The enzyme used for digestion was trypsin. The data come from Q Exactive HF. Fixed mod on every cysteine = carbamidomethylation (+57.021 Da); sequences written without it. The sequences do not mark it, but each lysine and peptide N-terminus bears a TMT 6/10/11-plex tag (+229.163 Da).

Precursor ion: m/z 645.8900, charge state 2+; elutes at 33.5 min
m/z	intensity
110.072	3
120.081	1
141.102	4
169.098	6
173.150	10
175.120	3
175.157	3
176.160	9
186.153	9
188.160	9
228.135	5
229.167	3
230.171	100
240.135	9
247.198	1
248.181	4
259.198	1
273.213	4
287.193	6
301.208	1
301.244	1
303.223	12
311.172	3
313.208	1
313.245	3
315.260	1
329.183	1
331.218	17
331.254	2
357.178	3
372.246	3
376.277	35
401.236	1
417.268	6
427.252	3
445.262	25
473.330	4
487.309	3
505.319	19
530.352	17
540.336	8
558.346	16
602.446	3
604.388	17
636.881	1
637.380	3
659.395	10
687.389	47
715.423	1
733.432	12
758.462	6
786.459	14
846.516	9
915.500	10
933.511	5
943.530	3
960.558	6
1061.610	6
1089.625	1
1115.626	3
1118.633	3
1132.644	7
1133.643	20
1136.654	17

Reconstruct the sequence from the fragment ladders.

Given a precursor m/z of 645.8900 and a charge of 2+, the neutral mass equals 1289.765 Da.

y series (read from the C-terminus; start 19.018, water plus a proton):
y1 376.277: +357.259 = K(+229.16)
y2 505.319: +129.042 = E
y3 604.388: +99.069 = V
y4 733.432: +129.044 = E
y5 846.516: +113.084 = L/I
y6 960.558: +114.042 = N
The whole peptide (MH+) lies 330.21 above the last y ion, matching T with the terminal +229.16

We read the b series from the N-terminus, starting from a proton (1.007):
b1 331.218: +330.211 = T with the terminal +229.16
b2 445.262: +114.044 = N
b3 558.346: +113.084 = L/I
b4 687.389: +129.043 = E
b5 786.459: +99.070 = V
b6 915.500: +129.041 = E
(MH+ - H2O) less the final b ion: 357.26 = K(+229.16)

Sequence matched: TNLEVEK (theoretical mass 1289.760 Da). Caveat: nothing in these steps tells L from I.

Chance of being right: 99%
Labelled peaks:
- NL internal, 228.14
- tag ion, 230.17
- a1, 303.22
- b1, 331.22
- NLE internal, 357.18
- y1, 376.28
- a2, 417.27
- b2-H2O, 427.25
- b2, 445.26
- y2-H2O, 487.31
- y2, 505.32
- a3, 530.35
- b3-H2O, 540.34
- b3, 558.35
- y3, 604.39
- parent-H2O 2+, 636.88
- parent-NH3 2+, 637.38
- a4, 659.40
- b4, 687.39
- y4-H2O, 715.42
- y4, 733.43
- a5, 758.46
- b5, 786.46
- y5, 846.52
- b6, 915.50
- y6-NH3, 943.53
- y6, 960.56